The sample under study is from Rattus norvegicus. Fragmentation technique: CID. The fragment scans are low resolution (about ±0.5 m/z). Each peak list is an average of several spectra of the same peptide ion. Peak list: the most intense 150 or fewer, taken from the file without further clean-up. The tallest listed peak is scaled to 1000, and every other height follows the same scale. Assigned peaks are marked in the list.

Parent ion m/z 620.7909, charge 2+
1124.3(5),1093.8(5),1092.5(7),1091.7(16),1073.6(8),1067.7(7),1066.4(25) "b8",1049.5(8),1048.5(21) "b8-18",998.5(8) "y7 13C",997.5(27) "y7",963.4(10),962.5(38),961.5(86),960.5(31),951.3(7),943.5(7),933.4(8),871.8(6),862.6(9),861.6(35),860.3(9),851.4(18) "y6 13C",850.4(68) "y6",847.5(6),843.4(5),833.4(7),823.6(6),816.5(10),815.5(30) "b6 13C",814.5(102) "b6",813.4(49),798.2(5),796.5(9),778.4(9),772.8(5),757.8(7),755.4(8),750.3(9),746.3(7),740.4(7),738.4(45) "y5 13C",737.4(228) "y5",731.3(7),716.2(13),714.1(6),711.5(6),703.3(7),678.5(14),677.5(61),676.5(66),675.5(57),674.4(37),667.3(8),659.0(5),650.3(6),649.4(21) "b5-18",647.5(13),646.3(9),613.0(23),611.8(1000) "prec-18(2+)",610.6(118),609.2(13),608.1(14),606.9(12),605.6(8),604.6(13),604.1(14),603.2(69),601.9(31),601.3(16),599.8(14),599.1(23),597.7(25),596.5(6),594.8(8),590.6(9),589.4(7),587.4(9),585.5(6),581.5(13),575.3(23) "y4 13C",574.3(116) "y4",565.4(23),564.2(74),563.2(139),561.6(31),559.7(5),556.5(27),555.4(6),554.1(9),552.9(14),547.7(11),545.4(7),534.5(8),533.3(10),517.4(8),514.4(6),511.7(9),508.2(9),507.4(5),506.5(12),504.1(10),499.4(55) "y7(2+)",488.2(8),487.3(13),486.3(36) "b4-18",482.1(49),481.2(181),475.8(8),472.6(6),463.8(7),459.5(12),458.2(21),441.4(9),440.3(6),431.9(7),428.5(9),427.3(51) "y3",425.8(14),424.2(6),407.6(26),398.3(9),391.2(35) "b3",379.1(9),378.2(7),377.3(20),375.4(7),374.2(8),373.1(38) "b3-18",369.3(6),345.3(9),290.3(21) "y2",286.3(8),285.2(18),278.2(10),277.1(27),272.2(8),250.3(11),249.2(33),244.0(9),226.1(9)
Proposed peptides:
- ENFIYFHDR [high]
PTMs: none | Molecular formula: C58H77N15O16 | Organism: Rattus norvegicus